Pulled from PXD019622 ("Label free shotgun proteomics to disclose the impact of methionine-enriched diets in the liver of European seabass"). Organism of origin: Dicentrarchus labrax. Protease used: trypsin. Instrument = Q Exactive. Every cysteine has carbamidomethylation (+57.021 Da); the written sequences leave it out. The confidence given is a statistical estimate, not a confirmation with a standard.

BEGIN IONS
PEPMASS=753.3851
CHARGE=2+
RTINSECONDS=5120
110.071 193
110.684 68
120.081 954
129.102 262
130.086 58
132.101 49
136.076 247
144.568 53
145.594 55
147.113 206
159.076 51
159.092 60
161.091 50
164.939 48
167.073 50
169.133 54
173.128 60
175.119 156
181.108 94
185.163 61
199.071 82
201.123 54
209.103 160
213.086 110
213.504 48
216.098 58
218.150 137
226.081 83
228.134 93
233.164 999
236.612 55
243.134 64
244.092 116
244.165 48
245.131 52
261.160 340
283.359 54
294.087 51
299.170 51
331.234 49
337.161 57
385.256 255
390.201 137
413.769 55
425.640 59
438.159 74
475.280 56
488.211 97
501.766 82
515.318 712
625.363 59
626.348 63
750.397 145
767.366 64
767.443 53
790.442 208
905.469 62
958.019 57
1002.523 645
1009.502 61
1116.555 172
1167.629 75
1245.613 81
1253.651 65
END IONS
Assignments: 147.11 is y1 | 218.15 is y2 | 331.23 is y3 | 515.32 is y5 | 790.44 is y7 | 905.47 is y8 | 1002.52 is y9 | 501.77 is y9^2 | 1245.61 is y11 | 261.16 is b2 | 390.20 is b3 | 129.10 is y1-H2O | 130.09 is y1-NH3 | 201.12 is y2-NH3 | 625.36 is y6-H2O | 626.35 is y6-NH3 | 233.16 is a2 | 213.09 is int PD | 216.10 is int EN-CO | 226.08 is int EN-H2O | 243.13 is int LE | 244.09 is int EN | 488.21 is int PDFQ | 120.08 is immonium F
Call: FLENPDFQPSIAK (secure)
Modified residues: none; Elemental formula: C70H104N16O21; Monoisotopic mass: 1504.7562 Da; Share of listed intensity explained: 63%; Cleavages seen: 9 of 12; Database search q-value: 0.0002; Protein: Protein phosphatase 2, regulatory subunit B', alpha isoform (ppp2r5a, A0A8C4ER87); Protein positions: 262-274; Measured neutral mass: 1504.756 Da; Residues the ladder does not order: F1-L2, F7-Q8, P9-S10